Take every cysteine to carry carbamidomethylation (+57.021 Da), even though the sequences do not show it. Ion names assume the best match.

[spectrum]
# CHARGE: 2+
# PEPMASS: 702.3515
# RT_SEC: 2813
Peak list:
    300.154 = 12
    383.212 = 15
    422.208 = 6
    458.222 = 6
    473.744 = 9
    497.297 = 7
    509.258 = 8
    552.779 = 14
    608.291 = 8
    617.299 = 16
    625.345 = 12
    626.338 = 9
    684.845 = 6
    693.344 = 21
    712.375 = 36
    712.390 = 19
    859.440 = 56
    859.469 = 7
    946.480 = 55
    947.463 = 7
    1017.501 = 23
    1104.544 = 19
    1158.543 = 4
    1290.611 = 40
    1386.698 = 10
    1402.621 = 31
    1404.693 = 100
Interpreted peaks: 383.212 -> y3 +HAR, 625.345 -> y5 +EL, 712.375 -> y6 +S, 859.440 -> y7 +F, 946.480 -> y8 +S, 473.744 -> y8^2, 1017.501 -> y9 +A, 509.258 -> y9^2, 1104.544 -> y10 +S, 552.779 -> y10^2, 617.299 -> y11^2 +E, 1290.611 -> y12 +G, 300.154 -> b3 +LGE, 458.222 -> b5 +SA, 1158.543 -> b11, 608.291 -> y11-18^2, 693.344 -> parent-18^2
Ranking:
- LGESASFSELHAR (confidence 99%)
PTMs: none
Chemical formula: C60H94N18O21
Theoretical neutral mass: 1402.6841 Da
Precursor error: +3.1 ppm
Intensity explained: 63%
Backbone bonds with an ion: 10 of 12
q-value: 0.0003
Neutral mass: 1402.688 Da
Residues the ladder does not order: E9-L10, A12-R13

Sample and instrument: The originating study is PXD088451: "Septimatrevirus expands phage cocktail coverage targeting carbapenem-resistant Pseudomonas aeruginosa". The digest was prepared with trypsin. Mass spectrometer used: timsTOF HT.